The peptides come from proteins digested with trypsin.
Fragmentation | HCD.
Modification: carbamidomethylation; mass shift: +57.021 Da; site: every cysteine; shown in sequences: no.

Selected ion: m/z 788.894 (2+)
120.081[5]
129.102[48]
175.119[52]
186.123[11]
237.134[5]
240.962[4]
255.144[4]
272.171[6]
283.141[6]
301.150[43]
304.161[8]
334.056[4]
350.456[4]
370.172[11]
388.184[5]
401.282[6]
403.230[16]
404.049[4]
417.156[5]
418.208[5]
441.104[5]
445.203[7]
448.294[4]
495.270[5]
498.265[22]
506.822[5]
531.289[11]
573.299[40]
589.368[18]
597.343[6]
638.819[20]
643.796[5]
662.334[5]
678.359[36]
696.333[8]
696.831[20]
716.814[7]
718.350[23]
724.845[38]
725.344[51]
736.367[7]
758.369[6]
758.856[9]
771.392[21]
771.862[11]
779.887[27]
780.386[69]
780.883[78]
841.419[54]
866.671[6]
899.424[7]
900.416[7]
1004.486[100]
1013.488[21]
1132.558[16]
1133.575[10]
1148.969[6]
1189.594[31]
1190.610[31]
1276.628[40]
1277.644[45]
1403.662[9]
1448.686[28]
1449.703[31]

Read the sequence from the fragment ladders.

The precursor's neutral mass is 1575.773 Da, given m/z 788.894 and charge 2+.

y series | from C-terminus | start H2O + H+ (19.018):
y1 175.119: +156.101 = R
y2 304.161: +129.042 = E
y3 403.230: +99.069 = V
y4 531.289: +128.059 = Q
y5 678.359: +147.070 = F
y6 841.419: +163.060 = Y
y7 1004.486: +163.067 = Y
y9 1189.594: +185.108 = possibly G + K
y10 1276.628: +87.034 = S
y12 1448.686: +172.058 = possibly D + G
How far from the last y ion to MH+? 128.09 = K

b ladder from the N-terminus, baseline proton = 1.007:
b2 186.123: +185.116 = possibly G + K
b3 301.150: +115.027 = D
b4 388.184: +87.034 = S
b5 445.203: +57.019 = G
b6 573.299: +128.096 = K
b7 736.367: +163.068 = Y
b8 899.424: +163.057 = Y

Joining the ladders at b 186.123 and y 1448.686: 57.02 = G

The peptide KGDSGKYYFQVER is the match, with a theoretical mass of 1575.768 Da.

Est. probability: 99%
Annotation:
175.119	y1 +R
304.161	y2 +E
403.230	y3 +V
531.289	y4 +Q
678.359	y5 +F
841.419	y6 +Y
1004.486	y7 +Y
1189.594	y9 +GK
1276.628	y10 +S
638.819	y10(2+)
696.333	y11(2+) +D
1448.686	y12 +G
724.845	y12(2+)
186.123	b2 +KG
301.150	b3 +D
388.184	b4 +S
445.203	b5 +G
573.299	b6 +K
736.367	b7 +Y
899.424	b8 +Y
283.141	b3-18
370.172	b4-18
718.350	b7-18
779.887	p-18(2+)
780.386	p-17(2+)
120.081	imm F
725.344	y12(2+)+i
780.883	p-17(2+)+i